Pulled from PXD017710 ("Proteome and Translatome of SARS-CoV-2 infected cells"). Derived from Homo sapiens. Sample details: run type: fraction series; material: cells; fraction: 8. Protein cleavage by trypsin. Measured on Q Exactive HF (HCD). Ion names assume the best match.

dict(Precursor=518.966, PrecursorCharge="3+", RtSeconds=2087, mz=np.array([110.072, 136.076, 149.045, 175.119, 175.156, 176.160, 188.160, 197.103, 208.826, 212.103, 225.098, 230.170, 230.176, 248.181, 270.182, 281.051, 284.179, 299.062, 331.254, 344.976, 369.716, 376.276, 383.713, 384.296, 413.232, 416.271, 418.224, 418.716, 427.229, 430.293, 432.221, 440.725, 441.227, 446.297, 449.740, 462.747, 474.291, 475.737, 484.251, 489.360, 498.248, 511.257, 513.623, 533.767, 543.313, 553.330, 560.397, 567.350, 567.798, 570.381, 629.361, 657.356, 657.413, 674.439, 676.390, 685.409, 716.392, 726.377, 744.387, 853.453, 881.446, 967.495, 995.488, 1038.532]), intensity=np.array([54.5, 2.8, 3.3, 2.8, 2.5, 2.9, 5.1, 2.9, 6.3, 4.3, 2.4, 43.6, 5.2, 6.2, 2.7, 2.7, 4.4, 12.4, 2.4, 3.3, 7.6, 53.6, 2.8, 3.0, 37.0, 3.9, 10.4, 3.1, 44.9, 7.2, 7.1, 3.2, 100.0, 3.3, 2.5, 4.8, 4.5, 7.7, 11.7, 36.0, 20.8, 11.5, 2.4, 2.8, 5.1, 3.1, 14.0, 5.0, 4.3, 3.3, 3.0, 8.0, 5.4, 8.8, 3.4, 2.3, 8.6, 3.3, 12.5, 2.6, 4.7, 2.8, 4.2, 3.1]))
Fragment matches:
110.07	imm. H
197.10	internal SH-CO
225.10	internal SH
230.17	tag ion
376.28	y1
432.22	b6-H2O++
441.23	b6++
446.30	a2
474.29	b2
489.36	y2
498.25	b7++
533.77	b8++
543.31	b3
560.40	y3
629.36	a4
657.36	b4
657.41	y4-NH3
674.44	y4
716.39	a5
726.38	b5-H2O
744.39	b5
853.45	a6
881.45	b6
967.50	a7
995.49	b7
Best candidate: [TMT6plex]-PFS[Dehydrated]NSHNALK[TMT6plex] - 0.85 / none of these - 0.15
Chemical formula: C65[13C]8H113N17[15N]2O18
Theoretical neutral mass: 1553.8720 Da
Taxon: Homo sapiens
Residues the ladder does not order: P1-F2